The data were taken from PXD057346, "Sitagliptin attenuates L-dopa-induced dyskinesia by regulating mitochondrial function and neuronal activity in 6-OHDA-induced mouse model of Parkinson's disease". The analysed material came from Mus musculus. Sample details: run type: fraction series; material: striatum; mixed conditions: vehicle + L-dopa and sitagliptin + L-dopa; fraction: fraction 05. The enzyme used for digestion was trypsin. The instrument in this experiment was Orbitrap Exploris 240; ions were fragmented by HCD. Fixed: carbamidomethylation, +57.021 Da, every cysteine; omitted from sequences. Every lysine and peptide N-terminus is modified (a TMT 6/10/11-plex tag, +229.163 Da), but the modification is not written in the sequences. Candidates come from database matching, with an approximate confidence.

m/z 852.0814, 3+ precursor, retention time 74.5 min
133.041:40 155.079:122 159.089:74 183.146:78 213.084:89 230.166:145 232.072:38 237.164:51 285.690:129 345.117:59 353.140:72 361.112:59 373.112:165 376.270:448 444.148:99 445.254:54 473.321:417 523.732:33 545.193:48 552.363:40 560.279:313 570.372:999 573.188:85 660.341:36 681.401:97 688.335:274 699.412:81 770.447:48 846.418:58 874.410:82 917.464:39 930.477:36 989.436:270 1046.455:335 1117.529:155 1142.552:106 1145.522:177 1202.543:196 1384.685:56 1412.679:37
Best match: SQDQWDGVGPLPDCAEPPK (almost certain, 99%)
Chemical formula: C106[13C]8H174N26[15N]2O36S
Mass error: -13.8 ppm
Bond coverage: 15 of 18
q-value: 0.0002
Observed mass: 2553.222 Da
Order taken from the database: S1-Q2, P10-L11, P12-D13
Peak assignments: Imm-C(cam) (133.041) | internal GP (155.079) | Imm-W (159.089) | internal PD (213.084) | whole tag (230.166) | internal CA (232.072) | y2(2+) (237.164) | y3(2+) (285.690) | internal CAE (361.112) | internal PDC (373.112) | y1 (376.270) | internal PDCA (444.148) | b2 (445.254) | y2 (473.321) | internal DQWD (545.193) | y3-H2O (552.363) | b3 (560.279) | y3 (570.372) | internal PDCAE (573.188) | a4 (660.341) | y4-H2O (681.401) | b4 (688.335) | y4 (699.412) | y5 (770.447) | a5 (846.418) | b5 (874.410) | y6 (930.477) | b6 (989.436) | b7 (1046.455) | a8 (1117.529) | y8 (1142.552) | b8 (1145.522) | b9 (1202.543) | a11 (1384.685) | b11 (1412.679)